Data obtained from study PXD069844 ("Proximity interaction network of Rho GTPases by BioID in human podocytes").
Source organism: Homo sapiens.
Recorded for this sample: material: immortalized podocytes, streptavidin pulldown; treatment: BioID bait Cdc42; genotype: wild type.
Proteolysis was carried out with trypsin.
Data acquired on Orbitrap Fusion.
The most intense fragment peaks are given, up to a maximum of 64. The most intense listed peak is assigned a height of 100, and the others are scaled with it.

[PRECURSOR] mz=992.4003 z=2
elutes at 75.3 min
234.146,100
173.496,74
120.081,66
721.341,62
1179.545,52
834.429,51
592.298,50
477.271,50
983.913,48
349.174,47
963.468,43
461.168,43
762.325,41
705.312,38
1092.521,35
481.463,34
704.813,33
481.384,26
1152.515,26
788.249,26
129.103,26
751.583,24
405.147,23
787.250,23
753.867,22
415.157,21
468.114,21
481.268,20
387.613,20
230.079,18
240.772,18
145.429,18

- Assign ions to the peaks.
  234.146 [y2] | 349.174 [y3] | 477.271 [y4] | 592.298 [y5] | 721.341 [y6] | 834.429 [y7] | 963.468 [y8] | 1092.521 [y9] | 1179.545 [y10] | 704.813 [y12²⁺] | 762.325 [y13²⁺] | 461.168 [b4] | 129.103 [y1-H2O] | 787.250 [b7-H2O] | 788.249 [b7-NH3] | 230.079 [int(DN)] | 120.081 [imm F] | 705.312 [y12²⁺ iso1]

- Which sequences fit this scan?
  [-17.0265]-QSFDDNDSEELEDKDSK - 0.99